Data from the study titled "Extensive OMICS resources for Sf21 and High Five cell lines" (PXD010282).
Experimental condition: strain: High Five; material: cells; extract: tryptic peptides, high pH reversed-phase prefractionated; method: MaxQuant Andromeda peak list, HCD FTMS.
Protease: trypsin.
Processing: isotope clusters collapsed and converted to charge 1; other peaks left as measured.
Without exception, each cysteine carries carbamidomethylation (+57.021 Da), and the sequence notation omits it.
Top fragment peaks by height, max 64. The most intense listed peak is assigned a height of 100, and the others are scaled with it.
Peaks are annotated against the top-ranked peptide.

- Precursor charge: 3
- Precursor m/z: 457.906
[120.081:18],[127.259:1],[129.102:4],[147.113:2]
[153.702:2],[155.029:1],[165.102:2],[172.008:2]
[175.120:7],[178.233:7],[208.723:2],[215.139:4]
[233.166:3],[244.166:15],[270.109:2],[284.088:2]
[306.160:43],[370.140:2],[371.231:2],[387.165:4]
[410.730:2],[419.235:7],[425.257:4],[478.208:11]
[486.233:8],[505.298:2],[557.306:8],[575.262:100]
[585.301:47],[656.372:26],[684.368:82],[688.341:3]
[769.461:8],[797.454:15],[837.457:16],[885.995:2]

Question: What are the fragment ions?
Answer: 175.12 y1 | 306.16 y2 | 478.21 y4 | 575.26 y5 | 688.34 y6 | 387.17 b3 | 486.23 b4 | 585.30 b5 | 684.37 b6 | 797.45 b7 | 370.14 b3-17 | 557.31 a5 | 656.37 a6 | 769.46 a7 | 270.11 internal PGD

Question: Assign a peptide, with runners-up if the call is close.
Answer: DRDVVVIPGDMR
Probability: 99%

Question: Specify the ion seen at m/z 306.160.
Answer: The ion y2 gives the peak at m/z 306.160; it corresponds to the last 2 residues (MR), charge 1+.

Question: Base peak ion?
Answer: The m/z 575.262 peak is y5, meaning the last 5 residues (PGDMR), charge 1+.

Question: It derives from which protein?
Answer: Protein arginine N-methyltransferase (LOC118262389, A0A9R0CUD5, Spodoptera frugiperda), residues 413 to 424 (other genes whose proteins hold it: 2).

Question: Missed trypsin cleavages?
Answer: 1 missed: after R2.